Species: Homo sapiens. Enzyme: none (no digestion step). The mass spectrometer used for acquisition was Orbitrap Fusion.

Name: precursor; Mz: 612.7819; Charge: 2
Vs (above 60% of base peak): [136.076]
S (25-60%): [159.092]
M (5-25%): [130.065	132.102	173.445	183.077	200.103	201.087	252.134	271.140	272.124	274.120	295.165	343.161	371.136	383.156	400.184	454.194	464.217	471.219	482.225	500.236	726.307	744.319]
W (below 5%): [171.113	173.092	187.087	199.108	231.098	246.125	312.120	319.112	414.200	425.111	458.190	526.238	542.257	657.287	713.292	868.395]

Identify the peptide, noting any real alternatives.
1) AQAEAADSWYL, 0.99

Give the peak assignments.
132.102 → y1+
295.165 → y2+
200.103 → b2+
271.140 → b3+
400.184 → b4+
471.219 → b5+
542.257 → b6+
657.287 → b7+
744.319 → b8+
183.077 → b2-NH3+
383.156 → b4-NH3+
454.194 → b5-NH3+
726.307 → b8-H2O+
173.092 → int(AE-CO)
201.087 → int(AE)
246.125 → int(SW-CO)
272.124 → int(AEA)
274.120 → int(SW)
343.161 → int(AEAA)
136.076 → imm. Y
159.092 → imm. W

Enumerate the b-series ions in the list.
b2, b3, b4, b5, b6, b7 and b8.

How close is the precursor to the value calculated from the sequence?
Against the calculated m/z of 612.7802, the error is +2.8 ppm.

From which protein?
MAU2 chromatid cohesion factor homolog (MAU2, Q9Y6X3), residues 17 to 27.